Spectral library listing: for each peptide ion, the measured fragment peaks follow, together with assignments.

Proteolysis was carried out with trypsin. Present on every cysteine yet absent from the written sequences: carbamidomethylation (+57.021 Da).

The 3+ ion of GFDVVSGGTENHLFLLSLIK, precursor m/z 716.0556
110.071 5 imm. H
120.081 45 imm. F
121.400 4
129.102 10 y1-H2O
130.086 10 y1-NH3
136.076 6
141.288 5
147.113 27 y1
150.244 4
153.020 4
171.148 9
177.102 73 a2
187.108 29 VS internal
197.498 4
201.123 11 LS internal
205.097 40 b2
210.090 5
215.103 13 DV internal
248.140 4
260.197 21 y2
263.103 12 FD internal
320.124 100 b3
320.166 5
374.170 8
391.196 18 a4
411.673 4
419.191 21 b4
460.312 15 y4
573.396 7 y5
727.483 5
754.373 6
756.448 6
758.416 6
762.937 5
771.432 12 y14^2
772.421 5
806.443 8 y15-NH3^2
814.949 22 y15^2
833.555 10 y7
855.985 7
864.486 12 y16^2
864.994 22 y16^2 13C
865.483 13
933.472 5
943.425 5
946.622 9
1042.494 6
1056.510 8
Confidence: confident

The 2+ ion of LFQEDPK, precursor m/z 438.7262
101.072 8 imm. Q
101.108 2 imm. K
102.055 2 imm. E
110.071 3
112.087 2
115.087 2
120.081 49 imm. F
129.102 17 y1-H2O
130.086 6 y1-NH3
136.076 4
139.050 2
141.102 2
147.113 12 y1
158.094 2
165.102 2
171.113 2
175.119 6
183.149 2
185.091 2 DP-CO internal
185.165 9
201.124 2
209.128 2
211.119 6
213.088 3 DP internal
213.158 4
226.155 15 y2-H2O
228.145 4
233.165 38 a2
241.082 4
244.165 100 y2
249.517 2
258.110 4 QE internal
259.109 2
261.160 4 b2
262.153 2
270.154 2
272.170 2
276.134 9 FQ internal
276.918 2
317.517 2
355.123 16 QED-H2O internal
356.109 5
359.192 3 y3
373.135 10 QED internal
376.191 2
410.287 19
428.260 3
488.236 3 y4
489.288 2
492.263 3
503.180 2
520.206 7 FQED internal
590.322 2
592.316 6
594.301 3
598.285 9 y5-H2O
599.269 7 y5-NH3
600.315 9
616.294 13 y5
645.358 2
663.368 3
664.307 6
699.380 4
763.363 21 y6
Confidence: confident

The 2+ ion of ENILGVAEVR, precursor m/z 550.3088
102.055 15 a1
110.072 19
120.081 40
129.102 16
130.086 8
136.076 5
147.113 12
158.092 4 y1-NH3
169.061 8
175.119 15 y1
181.061 4
186.087 8
187.108 3
199.071 8
199.180 4
200.139 8 NI-CO internal
209.057 4
215.139 5
218.150 12
226.082 36 b2-H2O
228.133 11 NI internal
233.165 6
243.134 4
244.093 58 b2
252.109 5
257.125 4
257.160 3 y2-NH3
274.188 22 y2
283.104 6
289.187 8
294.145 9
299.172 5
311.171 23
324.130 4
337.114 4
339.166 15 b3-H2O
357.176 16 b3
375.202 4
386.204 5 y3-NH3
390.689 4
394.136 7
403.230 18 y3
412.146 4
437.215 5
452.249 4 b4-H2O
457.239 4 y4-NH3
474.267 18 y4
480.220 4
516.313 13
573.332 10 y5
630.356 100 y6
663.386 7
664.381 9
665.369 4
666.288 5
667.288 6
743.440 62 y7
765.351 4
766.358 6
779.365 13
780.368 14
856.522 14 y8
878.433 12
879.442 12
Confidence: confident

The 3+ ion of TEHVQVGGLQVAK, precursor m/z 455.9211
101.071 31 imm. Q
102.055 9 imm. E
110.071 41 imm. H
120.081 17
129.102 40 y1-H2O
130.087 18 y1-NH3
136.076 36
143.117 22 GL-CO internal
147.113 33 y1
159.091 29
171.112 8 GL internal
175.119 38
183.113 14
200.139 17 y2-H2O
203.103 7 a2
207.112 13
209.140 7 HV-CO internal
210.025 15
211.857 9
218.150 33 y2
228.134 23 VQ internal
229.098 8
237.134 13 HV internal
242.150 13 LQ internal
242.629 37
245.040 13
249.099 9 EH-H2O internal
267.108 12 EH internal
284.147 14
289.138 9 b5-H2O^2
298.144 17 b5^2
299.172 31 GLQ internal
317.219 36 y3
325.169 15
333.680 7
350.145 17 b3-H2O
356.194 23 GGLQ internal
365.194 18 HVQ internal
368.156 72 b3
373.191 10
386.213 12
394.174 9
396.191 11 b8-NH3^2
410.238 7
423.732 10
427.270 22
428.252 27 y4-NH3
439.228 15 a4
445.278 37 y4
467.224 51 b4
472.254 18
481.278 8
484.251 17
494.232 7 EHVQ internal
558.359 14 y5
567.287 13 a5
577.270 10 b5-H2O
595.284 73 b5
615.381 38 y6
672.404 100 y7
734.330 8
771.470 18 y8
794.377 8
808.394 13 b8
Confidence: confident

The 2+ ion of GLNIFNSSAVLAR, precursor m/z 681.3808
101.071 12
102.055 9
110.071 15
120.081 38 imm. F
129.102 17
133.086 12
136.076 20
143.118 21 a2
147.113 10
155.081 6
157.134 4
159.091 10
169.097 5
171.113 16 b2
173.129 8
175.120 20 y1
183.113 6
197.128 5
199.180 7
200.139 16
201.123 7
207.113 6
209.164 4
210.026 10
212.103 6
223.108 10
227.064 4
228.134 15
229.100 7
235.113 5
242.150 5
285.157 26 b3
289.161 10
299.170 5
330.181 8
359.239 7 y3
398.240 6 b4
417.242 4
428.260 4
437.334 6
453.360 4
454.366 5
499.226 5
524.201 4
524.291 10
552.284 7
611.306 4
616.380 5 y6
638.344 8
645.494 4
663.374 5
663.506 100
665.303 9
703.408 11 y7
814.378 4
817.451 32 y8
828.367 9
947.489 6 y9-NH3
956.444 5
964.525 54 y9
997.442 10
999.459 4
1077.607 9 y10
1111.537 6
Confidence: confident

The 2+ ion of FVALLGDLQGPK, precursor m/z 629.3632
110.072 10
120.081 100 imm. F
129.103 15 y1-H2O
136.076 17
147.112 11 y1
157.133 15 AL-CO internal
185.128 15 AL internal
186.915 11
199.180 17
219.149 71 a2
247.143 54 b2
268.128 9
301.187 25 y3
318.181 40 b3
338.901 9
411.233 10 y4-H2O
445.194 9
499.317 11
536.217 12
542.329 17 y5
625.788 9
714.380 62 y7
827.460 50 y8
940.542 20 y9
1011.590 41 y10
Confidence: confident